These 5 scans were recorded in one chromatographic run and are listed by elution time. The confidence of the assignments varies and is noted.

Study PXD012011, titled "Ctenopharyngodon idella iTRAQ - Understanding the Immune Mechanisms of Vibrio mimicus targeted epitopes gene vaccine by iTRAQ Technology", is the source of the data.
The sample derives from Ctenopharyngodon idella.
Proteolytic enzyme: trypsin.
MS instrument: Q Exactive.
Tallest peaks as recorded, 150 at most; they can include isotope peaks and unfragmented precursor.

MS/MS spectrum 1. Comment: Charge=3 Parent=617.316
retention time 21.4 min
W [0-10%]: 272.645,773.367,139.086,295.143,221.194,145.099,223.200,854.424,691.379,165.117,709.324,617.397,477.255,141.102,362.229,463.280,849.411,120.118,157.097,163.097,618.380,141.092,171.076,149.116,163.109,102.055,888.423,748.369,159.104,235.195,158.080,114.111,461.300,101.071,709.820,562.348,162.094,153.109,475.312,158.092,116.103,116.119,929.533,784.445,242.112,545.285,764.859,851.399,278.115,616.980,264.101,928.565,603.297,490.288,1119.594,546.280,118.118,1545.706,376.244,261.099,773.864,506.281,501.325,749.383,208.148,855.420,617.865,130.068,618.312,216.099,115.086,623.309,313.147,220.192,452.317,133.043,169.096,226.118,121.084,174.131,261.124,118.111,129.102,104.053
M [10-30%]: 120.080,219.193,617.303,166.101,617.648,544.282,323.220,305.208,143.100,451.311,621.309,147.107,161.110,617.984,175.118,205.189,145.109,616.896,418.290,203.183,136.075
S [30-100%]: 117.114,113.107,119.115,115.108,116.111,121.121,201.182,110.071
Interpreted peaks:
  113.107 tag reporter
  114.111 tag reporter
  115.108 tag reporter
  116.103 tag reporter
  116.111 tag reporter
  116.119 tag reporter
  117.114 tag reporter
  118.111 tag reporter
  118.118 tag reporter
  119.115 tag reporter
  120.118 tag reporter
  121.121 tag reporter
  158.092 y1-NH3
  175.118 y1
  272.645 y6(2+)
  305.208 tag ion
  362.229 b1
  477.255 b2
  544.282 y6
  545.285 y6+i
  546.280 b3-H2O
  603.297 b4-H2O
  621.309 b4
  748.369 y8
  849.411 y9
  888.423 b7
First choice: [iTRAQ8plex]-GDSGPP[Oxidation]GLTGFP[Oxidation]GAAGR
Estimated confidence: likely

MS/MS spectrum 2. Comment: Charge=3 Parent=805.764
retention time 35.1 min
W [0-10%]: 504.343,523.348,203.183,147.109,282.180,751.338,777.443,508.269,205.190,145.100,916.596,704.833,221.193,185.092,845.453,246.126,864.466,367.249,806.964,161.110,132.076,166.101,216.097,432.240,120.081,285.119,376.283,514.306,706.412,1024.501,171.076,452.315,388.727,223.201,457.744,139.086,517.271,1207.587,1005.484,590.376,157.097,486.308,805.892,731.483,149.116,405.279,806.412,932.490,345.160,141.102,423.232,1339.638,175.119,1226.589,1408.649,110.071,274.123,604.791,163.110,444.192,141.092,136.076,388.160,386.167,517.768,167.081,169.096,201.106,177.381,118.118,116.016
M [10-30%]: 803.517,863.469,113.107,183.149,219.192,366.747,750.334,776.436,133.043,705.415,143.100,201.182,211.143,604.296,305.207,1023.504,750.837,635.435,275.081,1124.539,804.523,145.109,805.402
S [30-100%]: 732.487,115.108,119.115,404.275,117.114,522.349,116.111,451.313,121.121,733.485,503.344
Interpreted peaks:
  113.107 tag reporter
  115.108 tag reporter
  116.111 tag reporter
  117.114 tag reporter
  118.118 tag reporter
  119.115 tag reporter
  121.121 tag reporter
  133.043 Imm-C(cam)
  141.102 int(AP-CO)
  169.096 int(AP)
  183.149 int(PL-CO)
  211.143 int(PL)
  216.097 int(TN)
  282.180 int(LAP)
  305.207 tag ion
  366.747 y4(2+)
  367.249 y4(2+)+i
  376.283 a1
  388.160 int(NC[Carbamidomethyl]L)
  404.275 b1
  405.279 b1+i
  451.313 y1
  452.315 y1+i
  503.344 b2
  504.343 y2-H2O
  522.349 y2
  523.348 y2+i
  590.376 b3
  635.435 y3
  705.415 b4
  706.412 b4+i
  732.487 y4
  733.485 y4+i
  776.436 b5
  777.443 b5+i
  803.517 y5
  804.523 y5+i
  845.453 b6-H2O
  863.469 b6
  864.466 b6+i
  916.596 y6
  1005.484 b7-H2O
  1023.504 b7
  1024.501 b7+i
  1124.539 b8
  1207.587 b9-H2O
  1339.638 b10
First choice: [iTRAQ8plex]-VVSN[Deamidated]ASC[Carbamidomethyl]TTNC[Carbamidomethyl]LAPLAK[iTRAQ8plex]
Estimated confidence: very likely
Modified residues: an iTRAQ 8-plex tag on the N-terminus, deamidation on N4, carbamidomethylation on C7, carbamidomethylation on C11 and an iTRAQ 8-plex tag on K17 | Theoretical neutral mass: 2414.2759 Da | Bonds covered: 15 of 16 | Stretches of unproven order: T9-N10

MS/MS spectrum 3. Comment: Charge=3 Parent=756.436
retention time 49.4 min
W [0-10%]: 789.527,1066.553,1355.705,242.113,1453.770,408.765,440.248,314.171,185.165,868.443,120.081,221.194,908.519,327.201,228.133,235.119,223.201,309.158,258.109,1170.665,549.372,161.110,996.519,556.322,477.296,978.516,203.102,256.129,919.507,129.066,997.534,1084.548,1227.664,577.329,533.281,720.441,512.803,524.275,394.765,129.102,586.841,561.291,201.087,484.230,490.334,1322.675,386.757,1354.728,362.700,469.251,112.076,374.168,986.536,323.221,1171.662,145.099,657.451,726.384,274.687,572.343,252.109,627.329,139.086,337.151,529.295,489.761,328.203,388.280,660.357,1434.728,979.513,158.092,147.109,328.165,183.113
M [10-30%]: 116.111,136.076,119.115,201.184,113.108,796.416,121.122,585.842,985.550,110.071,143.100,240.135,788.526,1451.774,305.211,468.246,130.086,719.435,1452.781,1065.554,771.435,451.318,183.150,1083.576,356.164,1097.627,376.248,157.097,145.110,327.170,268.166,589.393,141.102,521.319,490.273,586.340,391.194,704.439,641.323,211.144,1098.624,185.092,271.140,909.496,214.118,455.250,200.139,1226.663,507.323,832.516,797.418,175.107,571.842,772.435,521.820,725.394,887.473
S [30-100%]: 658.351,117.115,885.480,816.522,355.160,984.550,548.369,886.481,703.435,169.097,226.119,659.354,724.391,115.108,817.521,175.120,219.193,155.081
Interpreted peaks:
  113.108 tag reporter
  115.108 tag reporter
  116.111 tag reporter
  117.115 tag reporter
  119.115 tag reporter
  121.122 tag reporter
  158.092 y1-NH3
  175.120 y1
  226.119 int(PGA)
  258.109 int(GAE)
  268.166 int(LPG)
  271.140 int(GVN)
  305.211 tag ion
  314.171 int(AEL)
  327.201 int(VNL)
  355.160 int(PGAE)
  356.164 int(PGAE)+i
  374.168 y3-NH3
  391.194 y3
  408.765 b5(2+)
  468.246 int(PGAEL)
  469.251 int(PGAEL)+i
  477.296 b7-NH3(2+)
  490.334 b2
  512.803 b8-NH3(2+)
  521.319 b8(2+)
  521.820 b8(2+)+i
  561.291 y5
  577.329 b9-NH3(2+)
  585.842 b9(2+)
  586.340 b9(2+)+i
  586.841 b9(2+)+2i
  589.393 b3
  641.323 y6-NH3
  658.351 y6
  659.354 y6+i
  660.357 y6+2i
  703.435 b4
  704.439 b4+i
  726.384 y14(2+)
  771.435 y7
  772.435 y7+i
  788.526 a5
  789.527 a5+i
  816.522 b5
  817.521 b5+i
  868.443 y8-NH3
  885.480 y8
  886.481 y8+i
  909.496 y18-NH3(2+)
  984.550 y9
  985.550 y9+i
  1097.627 y10
  1098.624 y10+i
  1170.665 b9
  1171.662 b9+i
  1226.663 y11
  1227.664 y11+i
  1354.728 y13
  1434.728 y14-NH3
  1451.774 y14
  1452.781 y14+i
First choice: K[iTRAQ8plex]GVNLPGAELVNLPAVSER
Estimated confidence: near certain
Modified residues: an iTRAQ 8-plex tag on K1 | Theoretical neutral mass: 2266.2952 Da | Bonds covered: 14 of 18 | Stretches of unproven order: K1-G2, G7-A8, A15-V16, S17-E18

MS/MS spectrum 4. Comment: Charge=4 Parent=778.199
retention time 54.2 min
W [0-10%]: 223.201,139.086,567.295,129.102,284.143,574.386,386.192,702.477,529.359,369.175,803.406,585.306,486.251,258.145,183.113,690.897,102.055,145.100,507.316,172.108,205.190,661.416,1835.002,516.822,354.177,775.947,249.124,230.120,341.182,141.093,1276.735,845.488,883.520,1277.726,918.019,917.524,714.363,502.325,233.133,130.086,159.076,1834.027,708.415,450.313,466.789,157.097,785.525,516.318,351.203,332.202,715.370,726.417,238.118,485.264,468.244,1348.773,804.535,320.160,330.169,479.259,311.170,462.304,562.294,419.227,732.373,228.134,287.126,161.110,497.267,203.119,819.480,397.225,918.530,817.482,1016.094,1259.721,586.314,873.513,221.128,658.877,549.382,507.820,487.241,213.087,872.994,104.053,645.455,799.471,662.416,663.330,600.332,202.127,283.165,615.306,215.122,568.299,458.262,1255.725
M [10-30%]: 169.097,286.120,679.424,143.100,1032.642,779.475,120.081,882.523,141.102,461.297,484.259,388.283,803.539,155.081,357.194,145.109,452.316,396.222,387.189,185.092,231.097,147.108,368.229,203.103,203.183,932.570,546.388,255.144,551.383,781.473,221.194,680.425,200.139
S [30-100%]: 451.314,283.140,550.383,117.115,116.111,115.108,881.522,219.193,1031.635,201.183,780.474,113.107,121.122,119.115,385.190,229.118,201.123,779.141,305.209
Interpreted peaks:
  102.055 Imm-E
  104.053 Imm-M
  113.107 tag reporter
  115.108 tag reporter
  116.111 tag reporter
  117.115 tag reporter
  119.115 tag reporter
  121.122 tag reporter
  201.123 a2
  202.127 a2+i
  229.118 b2
  230.120 b2+i
  258.145 int(TGV)
  283.140 int(PAN)
  284.143 int(PAN)+i
  286.120 int(PGM)
  287.126 int(PGM)+i
  305.209 tag ion
  320.160 int(TFA)
  330.169 b3
  354.177 int(APAN)
  369.175 b4-H2O
  385.190 int(PGMV)
  386.192 int(PGMV)+i
  387.189 b4
  396.222 int(PANI)
  397.225 int(PANI)+i
  419.227 int(VTFA)
  451.314 y1
  452.316 y1+i
  458.262 a5
  468.244 b5-H2O
  484.259 int(PGMVV)
  485.264 int(PGMVV)+i
  486.251 b5
  497.267 int(PANIT)
  507.316 b7-H2O(2+)
  507.820 b7-H2O(2+)+i
  516.318 b7(2+)
  550.383 y2
  551.383 y2+i
  585.306 int(PGMVVT)
  586.314 int(PGMVVT)+i
  645.455 int(VLK[iTRAQ8plex])
  658.877 b10(2+)
  661.416 y3-H2O
  662.416 y3-H2O+i
  679.424 y3
  680.425 y3+i
  702.477 int(GVLK[iTRAQ8plex])
  708.415 b11(2+)
  780.474 y4
  781.473 y4+i
  799.471 b13-H2O(2+)
  872.994 b14-H2O(2+)
  881.522 y5
  882.523 y5+i
  883.520 y5+2i
  917.524 b15(2+)
  918.019 b15(2+)+i
  1031.635 b7
  1032.642 b7+i
  1259.721 y9-NH3
  1276.735 y9
  1834.027 b15
First choice: VETGVLK[iTRAQ8plex]PGMVVTFAPANITTEVK[iTRAQ8plex]
Estimated confidence: near certain
Modified residues: an iTRAQ 8-plex tag on K7 and an iTRAQ 8-plex tag on K24 | Theoretical neutral mass: 3108.7718 Da | Bonds covered: 13 of 23 | Stretches of unproven order: V1-E2, L6-K7, P8-M10, V12-A15, P16-I19

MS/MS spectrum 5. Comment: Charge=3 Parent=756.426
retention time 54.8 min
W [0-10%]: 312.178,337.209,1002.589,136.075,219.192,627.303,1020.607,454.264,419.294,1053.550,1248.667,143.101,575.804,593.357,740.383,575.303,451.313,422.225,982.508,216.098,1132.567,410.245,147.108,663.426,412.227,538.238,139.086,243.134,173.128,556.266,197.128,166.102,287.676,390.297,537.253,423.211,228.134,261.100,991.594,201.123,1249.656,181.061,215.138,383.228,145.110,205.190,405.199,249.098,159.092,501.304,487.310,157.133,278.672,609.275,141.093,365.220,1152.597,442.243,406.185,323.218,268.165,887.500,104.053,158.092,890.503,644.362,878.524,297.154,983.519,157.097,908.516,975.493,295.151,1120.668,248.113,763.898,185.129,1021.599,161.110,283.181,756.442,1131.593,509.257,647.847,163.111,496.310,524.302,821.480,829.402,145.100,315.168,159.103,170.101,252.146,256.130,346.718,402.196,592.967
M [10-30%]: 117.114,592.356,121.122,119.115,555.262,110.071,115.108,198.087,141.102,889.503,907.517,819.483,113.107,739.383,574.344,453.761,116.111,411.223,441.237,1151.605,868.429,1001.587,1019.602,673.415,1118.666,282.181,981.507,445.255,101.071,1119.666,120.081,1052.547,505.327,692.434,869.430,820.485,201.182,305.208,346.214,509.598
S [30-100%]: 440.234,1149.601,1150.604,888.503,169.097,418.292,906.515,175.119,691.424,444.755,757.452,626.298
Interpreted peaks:
  101.071 Imm-Q
  110.071 Imm-H
  113.107 tag reporter
  115.108 tag reporter
  116.111 tag reporter
  117.114 tag reporter
  119.115 tag reporter
  121.122 tag reporter
  141.102 int(PA-CO)
  157.133 int(AL-CO)
  158.092 y1-NH3
  169.097 int(PA)
  170.101 int(PA)+i
  173.128 int(SI-CO)
  175.119 y1
  185.129 int(AL)
  197.128 int(VP)
  198.087 int(QS-H2O)
  201.123 int(SI)
  215.138 int(LE-CO)
  216.098 int(QS)
  228.134 int(VQ)
  243.134 int(LE)
  268.165 int(VPA)
  282.181 int(PAL)
  283.181 int(PAL)+i
  295.151 y2-NH3
  297.154 int(SVQ-H2O)
  312.178 y2
  315.168 int(SVQ)
  390.297 a1
  402.196 int(SSVQ)
  411.223 int(PALE)
  412.227 int(PALE)+i
  418.292 b1
  419.294 b1+i
  422.225 y3-H2O
  423.211 y3-NH3
  440.234 y3
  441.237 y3+i
  442.243 y3+2i
  487.310 b2-H2O
  505.327 b2
  524.302 int(PALEI)
  537.253 y4-H2O
  538.238 y4-NH3
  555.262 y4
  556.266 y4+i
  574.344 b3-H2O
  575.303 y10(2+)
  575.804 y10(2+)+i
  592.356 b3
  593.357 b3+i
  609.275 y5-NH3
  626.298 y5
  627.303 y5+i
  673.415 b4-H2O
  691.424 b4
  739.383 y6
  740.383 y6+i
  819.483 b5
  820.485 b5+i
  868.429 y7
  869.430 y7+i
  878.524 a6
  888.503 b6-H2O
  889.503 b6-H2O+i
  890.503 b6-H2O+2i
  906.515 b6
  907.517 b6+i
  908.516 b6+2i
  981.507 y8
  982.508 y8+i
  983.519 y8+2i
  1001.587 b7-H2O
  1002.589 b7-H2O+i
  1019.602 b7
  1020.607 b7+i
  1052.547 y9
  1053.550 y9+i
  1118.666 b8
  1119.666 b8+i
  1120.668 b8+2i
  1131.593 y10-H2O
  1132.567 y10-NH3
  1149.601 y10
  1150.604 y10+i
  1151.605 y10+2i
  1248.667 y11
First choice: [iTRAQ8plex]-ISSVQSIVPALEIAN[Deamidated]QHR
Estimated confidence: near certain
Modified residues: an iTRAQ 8-plex tag on the N-terminus and deamidation on N15 | Theoretical neutral mass: 2266.2588 Da | Bonds covered: 17 of 17 | Stretches of unproven order: none